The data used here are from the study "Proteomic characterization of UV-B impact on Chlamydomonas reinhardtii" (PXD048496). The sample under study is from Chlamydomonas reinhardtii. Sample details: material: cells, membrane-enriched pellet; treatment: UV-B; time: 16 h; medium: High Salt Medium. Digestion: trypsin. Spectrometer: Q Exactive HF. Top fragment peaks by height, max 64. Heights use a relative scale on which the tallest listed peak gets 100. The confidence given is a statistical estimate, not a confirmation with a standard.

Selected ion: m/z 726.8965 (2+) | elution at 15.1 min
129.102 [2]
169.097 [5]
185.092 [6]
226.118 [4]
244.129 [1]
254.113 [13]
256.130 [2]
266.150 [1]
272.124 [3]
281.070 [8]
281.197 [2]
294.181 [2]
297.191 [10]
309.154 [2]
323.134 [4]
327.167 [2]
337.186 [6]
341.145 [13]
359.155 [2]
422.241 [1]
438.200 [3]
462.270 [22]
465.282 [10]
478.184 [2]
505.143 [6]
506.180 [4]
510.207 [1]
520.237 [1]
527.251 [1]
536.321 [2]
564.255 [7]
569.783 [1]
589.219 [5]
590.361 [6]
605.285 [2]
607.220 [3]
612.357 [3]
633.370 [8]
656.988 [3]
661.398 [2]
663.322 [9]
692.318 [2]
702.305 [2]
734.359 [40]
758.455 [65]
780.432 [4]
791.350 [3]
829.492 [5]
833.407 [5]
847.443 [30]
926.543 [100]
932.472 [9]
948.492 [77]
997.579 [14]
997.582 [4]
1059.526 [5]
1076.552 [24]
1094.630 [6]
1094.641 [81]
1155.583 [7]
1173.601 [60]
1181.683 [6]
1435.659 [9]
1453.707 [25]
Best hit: [Acetyl]-AASSPAPAPAKPAFK
Conf.: 80%
Competing matches: none
Annotated peaks:
129.10  y1-H2O
169.10  internal-PA
185.09  b2
244.13  a3
254.11  b3-H2O
256.13  internal-SPA
266.15  internal-PAP
272.12  b3
294.18  y2
297.19  internal-PAK
337.19  internal-PAPA
341.15  b4-H2O
359.16  b4
438.20  b5-H2O
462.27  y4
465.28  internal-PAPAK
590.36  y5
661.40  y6
758.46  y7
829.49  y8
926.54  y9
997.58  y10
1094.64  y11